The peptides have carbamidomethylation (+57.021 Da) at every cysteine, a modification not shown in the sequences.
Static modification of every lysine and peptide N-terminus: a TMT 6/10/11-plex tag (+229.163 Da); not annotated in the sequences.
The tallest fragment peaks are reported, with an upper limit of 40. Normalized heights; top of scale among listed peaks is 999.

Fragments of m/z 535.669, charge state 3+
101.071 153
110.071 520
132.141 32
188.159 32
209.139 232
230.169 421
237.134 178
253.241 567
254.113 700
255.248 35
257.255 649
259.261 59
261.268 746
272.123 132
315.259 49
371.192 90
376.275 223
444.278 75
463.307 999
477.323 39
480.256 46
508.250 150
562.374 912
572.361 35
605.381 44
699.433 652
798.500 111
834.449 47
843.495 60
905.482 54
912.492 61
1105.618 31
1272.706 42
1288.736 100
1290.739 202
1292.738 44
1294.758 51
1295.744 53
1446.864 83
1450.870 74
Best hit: IKAGGDQTK [fairly high]
PTMs: only the fixed ones; Monoisotopic mass: 1603.9866 Da; Explained intensity: 12%; Cleavages seen: 5 of 8; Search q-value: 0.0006; Neutral mass: 1603.985 Da
Ion assignments: y1 = 376.28, y2 = 477.32, y3 = 605.38, y6 = 834.45, y7 = 905.48, a1 = 315.26, Imm-Q = 101.07, cleaved tag = 230.17

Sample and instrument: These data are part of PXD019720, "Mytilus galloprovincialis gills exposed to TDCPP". The biological material was derived from Mytilus galloprovincialis. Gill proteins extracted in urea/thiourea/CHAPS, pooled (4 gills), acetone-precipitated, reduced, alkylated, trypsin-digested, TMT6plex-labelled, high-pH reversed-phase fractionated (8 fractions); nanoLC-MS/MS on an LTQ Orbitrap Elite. The sample: run type: fraction series; material: gills; mixed conditions: control, solvent control (acetone) and TDCPP 10 µg/L at 7 and 28 days; extract: high pH reversed-phase peptide fraction; fraction: fraction 6. Digested with trypsin. The instrument in this experiment was LTQ Orbitrap Elite.